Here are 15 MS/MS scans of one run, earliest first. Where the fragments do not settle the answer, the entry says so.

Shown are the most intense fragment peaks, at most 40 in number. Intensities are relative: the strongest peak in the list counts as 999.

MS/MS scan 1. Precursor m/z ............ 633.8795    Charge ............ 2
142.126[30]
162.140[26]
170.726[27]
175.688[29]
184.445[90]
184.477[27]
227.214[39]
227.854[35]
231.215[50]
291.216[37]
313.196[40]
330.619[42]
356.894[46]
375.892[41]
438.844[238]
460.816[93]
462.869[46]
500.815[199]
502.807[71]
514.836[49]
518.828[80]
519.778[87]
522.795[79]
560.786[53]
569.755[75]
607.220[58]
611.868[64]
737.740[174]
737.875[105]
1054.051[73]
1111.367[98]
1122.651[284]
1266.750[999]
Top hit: unknown

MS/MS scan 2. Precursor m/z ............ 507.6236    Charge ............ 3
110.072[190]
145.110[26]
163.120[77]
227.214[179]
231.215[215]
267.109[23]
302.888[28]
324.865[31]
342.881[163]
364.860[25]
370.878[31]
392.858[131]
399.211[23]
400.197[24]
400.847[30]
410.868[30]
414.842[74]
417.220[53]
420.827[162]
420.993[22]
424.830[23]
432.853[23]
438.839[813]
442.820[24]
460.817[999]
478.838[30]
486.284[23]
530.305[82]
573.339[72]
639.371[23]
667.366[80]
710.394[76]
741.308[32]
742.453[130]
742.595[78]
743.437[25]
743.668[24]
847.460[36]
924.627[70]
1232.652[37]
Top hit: no reliable match

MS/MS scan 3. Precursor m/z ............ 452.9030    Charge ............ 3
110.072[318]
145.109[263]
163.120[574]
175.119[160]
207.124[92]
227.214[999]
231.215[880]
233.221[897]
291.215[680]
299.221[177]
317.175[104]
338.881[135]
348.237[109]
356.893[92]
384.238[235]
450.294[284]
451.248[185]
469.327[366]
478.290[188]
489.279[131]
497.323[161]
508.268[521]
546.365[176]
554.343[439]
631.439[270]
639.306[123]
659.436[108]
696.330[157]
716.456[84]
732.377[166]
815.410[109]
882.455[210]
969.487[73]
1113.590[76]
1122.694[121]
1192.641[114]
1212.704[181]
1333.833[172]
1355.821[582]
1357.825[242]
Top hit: (+144.10)-VPHM(+15.99)GWNTVR - possible
Peak assignments:
110.072[318] immonium H
145.109[263] intact tag
163.120[574] ?
175.119[160] y1
207.124[92] ?
227.214[999] ?
231.215[880] ?
233.221[897] ?
291.215[680] ?
299.221[177] ?
317.175[104] ?
338.881[135] ?
348.237[109] ?
356.893[92] ?
384.238[235] ?
450.294[284] a3
451.248[185] ?
469.327[366] ?
478.290[188] b3
489.279[131] y4
497.323[161] ?
508.268[521] ?
546.365[176] ?
554.343[439] ?
631.439[270] ?
639.306[123] ?
659.436[108] ?
696.330[157] ?
716.456[84] ?
732.377[166] y6
815.410[109] y7-CH4SO
882.455[210] ?
969.487[73] ?
1113.590[76] ?
1122.694[121] ?
1192.641[114] ?
1212.704[181] ?
1333.833[172] ?
1355.821[582] ?
1357.825[242] ?

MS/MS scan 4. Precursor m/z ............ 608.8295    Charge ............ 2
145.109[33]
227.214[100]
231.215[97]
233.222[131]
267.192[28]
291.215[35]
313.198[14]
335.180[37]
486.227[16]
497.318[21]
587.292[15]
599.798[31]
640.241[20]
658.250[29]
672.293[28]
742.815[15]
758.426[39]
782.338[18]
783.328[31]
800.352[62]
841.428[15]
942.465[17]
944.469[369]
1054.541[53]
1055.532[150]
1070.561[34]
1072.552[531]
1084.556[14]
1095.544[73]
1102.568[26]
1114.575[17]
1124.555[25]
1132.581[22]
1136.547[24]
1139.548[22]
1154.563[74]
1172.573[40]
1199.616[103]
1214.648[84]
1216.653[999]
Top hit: unidentified

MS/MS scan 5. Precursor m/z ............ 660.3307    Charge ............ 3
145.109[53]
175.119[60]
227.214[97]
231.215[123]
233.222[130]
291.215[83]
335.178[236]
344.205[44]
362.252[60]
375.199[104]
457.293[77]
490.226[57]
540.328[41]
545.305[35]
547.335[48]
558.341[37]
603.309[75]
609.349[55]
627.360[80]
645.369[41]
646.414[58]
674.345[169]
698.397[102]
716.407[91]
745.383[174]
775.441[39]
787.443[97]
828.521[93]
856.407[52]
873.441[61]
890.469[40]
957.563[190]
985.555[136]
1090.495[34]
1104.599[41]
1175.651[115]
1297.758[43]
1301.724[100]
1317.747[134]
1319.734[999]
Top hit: unassigned
Some peaks fit a peptide that may have been co-isolated: (+144.10)-ATLDDLGQAK(+144.10)/2 at m/z 660.37, with y1 at 291.22; y2 at 362.25; b4 at 545.31; y4 at 547.34; y6 at 775.44; y7 at 890.47; y9 at 1104.60

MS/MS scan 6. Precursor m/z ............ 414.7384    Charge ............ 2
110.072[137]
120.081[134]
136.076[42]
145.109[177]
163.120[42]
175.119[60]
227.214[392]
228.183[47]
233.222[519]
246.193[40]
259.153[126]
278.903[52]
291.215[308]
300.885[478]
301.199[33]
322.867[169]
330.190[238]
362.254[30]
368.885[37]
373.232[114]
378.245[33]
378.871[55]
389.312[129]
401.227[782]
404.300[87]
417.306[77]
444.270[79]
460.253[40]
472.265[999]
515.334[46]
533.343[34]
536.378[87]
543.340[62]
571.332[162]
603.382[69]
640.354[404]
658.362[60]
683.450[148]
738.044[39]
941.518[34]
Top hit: none found

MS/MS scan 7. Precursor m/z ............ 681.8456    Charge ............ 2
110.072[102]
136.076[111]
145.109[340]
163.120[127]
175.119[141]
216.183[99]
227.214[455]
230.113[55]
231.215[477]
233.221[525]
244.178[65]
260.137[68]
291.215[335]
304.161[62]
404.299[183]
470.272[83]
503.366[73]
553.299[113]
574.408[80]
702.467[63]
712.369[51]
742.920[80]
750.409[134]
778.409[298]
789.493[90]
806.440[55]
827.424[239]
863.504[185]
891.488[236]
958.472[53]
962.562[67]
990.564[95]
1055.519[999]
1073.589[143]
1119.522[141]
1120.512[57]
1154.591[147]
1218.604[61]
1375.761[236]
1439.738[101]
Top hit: (+144.10)-VPMPM(+15.99)LTEER - unlikely or (+144.10)-VPM(+15.99)PMLTEER - unlikely
Peak assignments, taking the likeliest candidate:
110.072[102] ?
136.076[111] ?
145.109[340] intact tag
163.120[127] ?
175.119[141] y1
216.183[99] a1
227.214[455] ?
230.113[55] ?
231.215[477] ?
233.221[525] ?
244.178[65] b1
260.137[68] ?
291.215[335] ?
304.161[62] y2
404.299[183] ?
470.272[83] ?
503.366[73] ?
553.299[113] ?
574.408[80] ?
702.467[63] ?
712.369[51] ?
742.920[80] ?
750.409[134] ?
778.409[298] ?
789.493[90] ?
806.440[55] ?
827.424[239] y7-CH4SO
863.504[185] ?
891.488[236] ?
958.472[53] y8-CH4SO
962.562[67] ?
990.564[95] ?
1055.519[999] y9-CH4SO
1073.589[143] ?
1119.522[141] y9
1120.512[57] ?
1154.591[147] ?
1218.604[61] ?
1375.761[236] ?
1439.738[101] ?

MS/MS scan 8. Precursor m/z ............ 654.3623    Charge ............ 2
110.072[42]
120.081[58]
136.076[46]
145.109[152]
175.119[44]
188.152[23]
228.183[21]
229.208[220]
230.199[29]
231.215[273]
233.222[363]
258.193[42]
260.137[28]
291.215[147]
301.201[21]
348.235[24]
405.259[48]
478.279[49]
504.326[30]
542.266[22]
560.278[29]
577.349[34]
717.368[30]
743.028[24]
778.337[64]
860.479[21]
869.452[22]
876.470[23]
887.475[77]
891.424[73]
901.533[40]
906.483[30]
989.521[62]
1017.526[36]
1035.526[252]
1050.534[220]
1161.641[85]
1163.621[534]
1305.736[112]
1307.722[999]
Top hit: no reliable match

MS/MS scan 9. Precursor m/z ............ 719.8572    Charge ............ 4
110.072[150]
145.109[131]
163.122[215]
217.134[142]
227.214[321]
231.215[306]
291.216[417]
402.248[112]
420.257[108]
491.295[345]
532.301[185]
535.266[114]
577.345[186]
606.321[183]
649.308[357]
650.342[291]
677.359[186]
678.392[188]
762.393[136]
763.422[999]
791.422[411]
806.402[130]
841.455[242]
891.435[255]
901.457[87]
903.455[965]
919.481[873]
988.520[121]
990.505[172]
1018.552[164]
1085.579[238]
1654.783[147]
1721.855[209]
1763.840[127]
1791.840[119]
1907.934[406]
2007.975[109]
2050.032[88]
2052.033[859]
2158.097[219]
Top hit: (+144.10)-AESVAEPARQAGGENAGIM(+15.99)QAEEEK(+144.10) - unlikely
Peak assignments:
110.072[150] ?
145.109[131] intact tag
163.122[215] ?
217.134[142] ?
227.214[321] ?
231.215[306] ?
291.216[417] y1
402.248[112] y2-H2O
420.257[108] y2
491.295[345] ?
532.301[185] ?
535.266[114] ?
577.345[186] ?
606.321[183] ?
649.308[357] ?
650.342[291] ?
677.359[186] ?
678.392[188] ?
762.393[136] ?
763.422[999] ?
791.422[411] ?
806.402[130] b15++
841.455[242] ?
891.435[255] ?
901.457[87] ?
903.455[965] ?
919.481[873] ?
988.520[121] ?
990.505[172] ?
1018.552[164] ?
1085.579[238] ?
1654.783[147] ?
1721.855[209] b17-H2O
1763.840[127] ?
1791.840[119] ?
1907.934[406] ?
2007.975[109] ?
2050.032[88] ?
2052.033[859] ?
2158.097[219] ?

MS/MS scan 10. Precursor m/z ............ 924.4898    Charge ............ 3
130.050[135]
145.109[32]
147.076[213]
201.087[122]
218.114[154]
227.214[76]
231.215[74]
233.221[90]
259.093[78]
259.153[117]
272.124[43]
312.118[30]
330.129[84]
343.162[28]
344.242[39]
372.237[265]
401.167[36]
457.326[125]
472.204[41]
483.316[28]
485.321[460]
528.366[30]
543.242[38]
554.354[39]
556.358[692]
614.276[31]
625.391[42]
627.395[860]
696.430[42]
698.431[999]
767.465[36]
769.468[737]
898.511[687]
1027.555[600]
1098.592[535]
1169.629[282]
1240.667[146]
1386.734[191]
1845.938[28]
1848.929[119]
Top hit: not identified

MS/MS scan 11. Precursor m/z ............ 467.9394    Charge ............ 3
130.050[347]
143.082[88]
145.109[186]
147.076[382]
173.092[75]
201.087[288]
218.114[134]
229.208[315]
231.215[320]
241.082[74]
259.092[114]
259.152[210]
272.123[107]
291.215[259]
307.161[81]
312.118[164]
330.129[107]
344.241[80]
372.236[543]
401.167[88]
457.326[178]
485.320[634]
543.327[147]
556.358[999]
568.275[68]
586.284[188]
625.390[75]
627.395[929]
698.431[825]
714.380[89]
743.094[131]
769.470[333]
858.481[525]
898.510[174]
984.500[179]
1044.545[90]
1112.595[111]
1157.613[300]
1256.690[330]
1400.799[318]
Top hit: no reliable match

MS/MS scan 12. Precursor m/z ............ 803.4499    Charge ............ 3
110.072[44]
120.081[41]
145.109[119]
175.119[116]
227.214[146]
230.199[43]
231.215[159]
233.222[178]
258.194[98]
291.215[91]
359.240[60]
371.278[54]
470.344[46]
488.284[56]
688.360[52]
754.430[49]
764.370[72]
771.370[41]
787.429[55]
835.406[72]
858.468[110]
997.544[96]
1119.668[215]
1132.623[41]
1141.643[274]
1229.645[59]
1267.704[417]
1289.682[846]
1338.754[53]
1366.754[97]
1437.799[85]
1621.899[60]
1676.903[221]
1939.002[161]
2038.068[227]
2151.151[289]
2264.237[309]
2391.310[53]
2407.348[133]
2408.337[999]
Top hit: unidentified

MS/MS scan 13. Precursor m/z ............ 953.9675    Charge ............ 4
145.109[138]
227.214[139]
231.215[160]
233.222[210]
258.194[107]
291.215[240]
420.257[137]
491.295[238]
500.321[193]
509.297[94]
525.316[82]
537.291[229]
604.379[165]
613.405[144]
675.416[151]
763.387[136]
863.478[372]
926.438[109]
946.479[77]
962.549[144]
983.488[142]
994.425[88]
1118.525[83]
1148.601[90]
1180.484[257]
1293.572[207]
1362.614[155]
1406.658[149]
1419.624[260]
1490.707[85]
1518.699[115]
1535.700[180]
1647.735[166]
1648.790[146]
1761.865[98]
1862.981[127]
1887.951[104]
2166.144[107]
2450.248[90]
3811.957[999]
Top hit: unknown

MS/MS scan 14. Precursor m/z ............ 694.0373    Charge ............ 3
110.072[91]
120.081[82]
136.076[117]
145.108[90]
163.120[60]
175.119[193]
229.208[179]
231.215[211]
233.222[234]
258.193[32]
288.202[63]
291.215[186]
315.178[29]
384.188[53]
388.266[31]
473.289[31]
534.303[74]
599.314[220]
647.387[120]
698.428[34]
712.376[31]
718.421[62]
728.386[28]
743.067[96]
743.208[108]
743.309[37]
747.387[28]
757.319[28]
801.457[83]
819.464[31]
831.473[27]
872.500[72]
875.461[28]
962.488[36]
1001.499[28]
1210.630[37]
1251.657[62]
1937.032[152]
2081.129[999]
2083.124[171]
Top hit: (+144.10)-IFELATALDSYIPTPER - probable
Peak assignments:
110.072[91] ?
120.081[82] immonium F
136.076[117] immonium Y
145.108[90] intact tag
163.120[60] ?
175.119[193] y1
229.208[179] ?
231.215[211] ?
233.222[234] ?
258.193[32] b1
288.202[63] ?
291.215[186] ?
315.178[29] ?
384.188[53] y3-NH3
388.266[31] ?
473.289[31] ?
534.303[74] b3
599.314[220] y5
647.387[120] b4
698.428[34] ?
712.376[31] ?
718.421[62] b5
728.386[28] ?
743.067[96] ?
743.208[108] ?
743.309[37] ?
747.387[28] ?
757.319[28] ?
801.457[83] b6-H2O
819.464[31] b6
831.473[27] ?
872.500[72] b7-H2O
875.461[28] y7
962.488[36] y8
1001.499[28] ?
1210.630[37] ?
1251.657[62] ?
1937.032[152] ?
2081.129[999] ?
2083.124[171] ?

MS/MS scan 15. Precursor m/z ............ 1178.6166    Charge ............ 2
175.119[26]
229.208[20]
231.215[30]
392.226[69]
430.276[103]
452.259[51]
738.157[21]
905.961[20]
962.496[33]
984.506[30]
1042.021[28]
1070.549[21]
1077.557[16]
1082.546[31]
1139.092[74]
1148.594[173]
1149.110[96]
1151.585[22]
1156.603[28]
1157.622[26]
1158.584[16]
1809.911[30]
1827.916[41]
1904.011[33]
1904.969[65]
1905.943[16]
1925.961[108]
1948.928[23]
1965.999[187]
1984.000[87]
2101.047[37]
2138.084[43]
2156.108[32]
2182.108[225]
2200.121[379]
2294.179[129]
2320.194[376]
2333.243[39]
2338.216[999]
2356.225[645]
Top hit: not identified

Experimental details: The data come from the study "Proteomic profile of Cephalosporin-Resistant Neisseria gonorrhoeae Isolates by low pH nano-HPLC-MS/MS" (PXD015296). Source species: Neisseria gonorrhoeae. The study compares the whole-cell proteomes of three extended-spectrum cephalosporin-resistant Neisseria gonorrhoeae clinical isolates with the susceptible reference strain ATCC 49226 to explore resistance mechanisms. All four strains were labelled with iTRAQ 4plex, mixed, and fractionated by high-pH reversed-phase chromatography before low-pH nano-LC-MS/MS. Sample details: material: cells; medium: GC agar; time: 20 h growth; extract: whole-cell lysate, tryptic peptides; itraq channels: reference strain ATCC 49226 (114) and three cephalosporin-resistant clinical isolates (115, 116, 117). The digestion used trypsin. MS instrument: Q Exactive.